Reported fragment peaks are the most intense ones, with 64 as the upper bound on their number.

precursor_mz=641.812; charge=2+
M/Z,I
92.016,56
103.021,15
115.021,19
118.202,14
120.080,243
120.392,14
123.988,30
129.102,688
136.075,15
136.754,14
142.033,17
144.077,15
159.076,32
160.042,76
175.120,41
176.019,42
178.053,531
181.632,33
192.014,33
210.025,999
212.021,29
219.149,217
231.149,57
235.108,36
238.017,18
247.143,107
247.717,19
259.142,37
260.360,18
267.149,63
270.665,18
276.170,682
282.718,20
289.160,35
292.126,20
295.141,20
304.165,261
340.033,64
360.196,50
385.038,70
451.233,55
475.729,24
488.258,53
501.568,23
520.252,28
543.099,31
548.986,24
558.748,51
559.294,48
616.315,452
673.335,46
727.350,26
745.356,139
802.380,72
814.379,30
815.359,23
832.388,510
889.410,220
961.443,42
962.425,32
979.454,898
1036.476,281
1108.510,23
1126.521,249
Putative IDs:
  [Carbamidomethyl]-VFFSEGAQANR - 80%
Observed mass: 1281.609 Da
Assigned peaks:
m/z 979.45: y9
m/z 129.10: a1
m/z 276.17: a2
m/z 832.39: y8
m/z 616.32: y6
m/z 304.17: b2
m/z 1126.52: y10
m/z 120.08: immonium F
m/z 745.36: y7
m/z 267.15: int FF-CO
m/z 451.23: b3
m/z 488.26: y4
m/z 360.20: y3
m/z 559.29: y5
m/z 961.44: y9-H2O
m/z 175.12: y1
m/z 235.11: int FS
m/z 289.16: y2
m/z 962.43: y9-NH3
m/z 814.38: y8-H2O
m/z 520.25: b4-H2O
m/z 727.35: y7-H2O
m/z 815.36: y8-NH3
m/z 1108.51: b10
m/z 295.14: int FF

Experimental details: Source species: Mus musculus. Sample details: material: keratinocytes; genotype: Cre-inducible TurboID-MAP3K1 transgenic. Proteins were cut into peptides with trypsin. For these measurements the instrument was Orbitrap Eclipse and fragmentation was done by HCD.